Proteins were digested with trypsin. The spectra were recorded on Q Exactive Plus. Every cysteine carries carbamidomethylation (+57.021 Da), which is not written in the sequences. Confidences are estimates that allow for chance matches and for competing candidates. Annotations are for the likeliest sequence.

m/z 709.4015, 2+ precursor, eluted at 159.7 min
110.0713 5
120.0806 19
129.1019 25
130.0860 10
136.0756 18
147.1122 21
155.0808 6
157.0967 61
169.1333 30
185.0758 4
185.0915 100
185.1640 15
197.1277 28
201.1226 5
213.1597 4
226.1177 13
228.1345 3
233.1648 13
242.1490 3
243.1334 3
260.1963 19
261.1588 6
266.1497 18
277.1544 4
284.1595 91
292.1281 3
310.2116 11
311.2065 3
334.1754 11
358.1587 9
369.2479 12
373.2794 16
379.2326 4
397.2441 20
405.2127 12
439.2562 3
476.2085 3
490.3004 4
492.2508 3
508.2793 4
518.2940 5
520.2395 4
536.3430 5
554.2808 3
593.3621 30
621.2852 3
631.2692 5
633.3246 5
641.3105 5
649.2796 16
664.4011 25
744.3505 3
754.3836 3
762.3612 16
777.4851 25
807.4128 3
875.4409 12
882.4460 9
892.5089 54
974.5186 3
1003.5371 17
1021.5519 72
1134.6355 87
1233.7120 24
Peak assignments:
147.1122 y1
260.1963 y2
373.2794 y3
536.3430 y4
593.3621 y5
664.4011 y6
777.4851 y7
892.5089 y8
1021.5519 y9
1134.6355 y10
1233.7120 y11
185.0915 b2
284.1595 b3
397.2441 b4
641.3105 b6
882.4460 b9
129.1019 y1-H2O
130.0860 y1-NH3
1003.5371 y9-H2O
266.1497 b3-H2O
379.2326 b4-H2O
508.2793 b5-H2O
807.4128 b8-H2O
157.0967 a2
369.2479 a4
169.1333 internal PV-CO
185.1640 internal VL-CO
197.1277 internal PV
213.1597 internal VL
242.1490 internal IAG
243.1334 internal LQ[Deamidated]
277.1544 internal YL
292.1281 internal AGY
310.2116 internal PVL
334.1754 internal GYL
358.1587 internal LQ[Deamidated]D
405.2127 internal IAGY
439.2562 internal PVLQ[Deamidated]
554.2808 internal PVLQ[Deamidated]D
136.0756 Imm-Y
Shortlist:
#1 SPVLQ[Deamidated]DIAGYLLK (secure)
Modified residues: deamidation on Q5
Formula: C66H108N14O20
Bonds covered: 11 of 12
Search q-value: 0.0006
Precursor neutral mass: 1416.788 Da
Order not fixed by the main ion series: S1-P2